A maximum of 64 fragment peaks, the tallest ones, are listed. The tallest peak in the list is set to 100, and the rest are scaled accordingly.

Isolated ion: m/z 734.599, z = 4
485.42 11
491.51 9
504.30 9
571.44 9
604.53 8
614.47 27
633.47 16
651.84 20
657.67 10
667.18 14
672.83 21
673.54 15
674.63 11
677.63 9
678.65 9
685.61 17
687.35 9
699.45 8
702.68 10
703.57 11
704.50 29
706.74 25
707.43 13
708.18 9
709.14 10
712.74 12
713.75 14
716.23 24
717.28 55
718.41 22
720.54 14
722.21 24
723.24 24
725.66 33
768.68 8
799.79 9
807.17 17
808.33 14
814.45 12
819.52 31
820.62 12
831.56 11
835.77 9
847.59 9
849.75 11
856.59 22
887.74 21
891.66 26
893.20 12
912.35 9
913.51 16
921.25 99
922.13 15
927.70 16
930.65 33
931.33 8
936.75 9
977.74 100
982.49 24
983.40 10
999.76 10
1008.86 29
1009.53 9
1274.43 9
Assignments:
  504.30 y(4)+
  633.47 y(5)+ +E
  704.50 y(6)+ +A
  819.52 y(7)+ +D
  982.49 y(8)+ +Y
  673.54 b(7)+
  930.65 b(9)+ +EK
  725.66 b(13)++
  807.17 b(14)++ +Y
  856.59 b(15)++ +V
  921.25 b(16)++ +E
  977.74 b(17)++ +I
  1274.43 b(22)++
  820.62 y(7)+ 13C
  983.40 y(8)+ 13C
Best hit: LSESAKGEKEEFNYVEIYDAEDIEK, probability 99%
Modifications: none
Calculated monoisotopic mass: 2934.3658 Da
Bond coverage: 12 of 24
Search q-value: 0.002
Observed mass: 2934.367 Da

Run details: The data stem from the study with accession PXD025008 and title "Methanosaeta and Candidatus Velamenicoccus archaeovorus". Experimental condition: run type: fraction series; organism: Methanosaeta and Candidatus Velamenicoccus archaeovorus (enrichment culture); material: cells; medium: methanogenic medium with limonene as carbon source; fraction: gel slice 02. The digest was prepared with trypsin. Peptides were fragmented with CID and the spectra were recorded on LTQ Orbitrap Velos. Fragment tolerance: 0.5 m/z.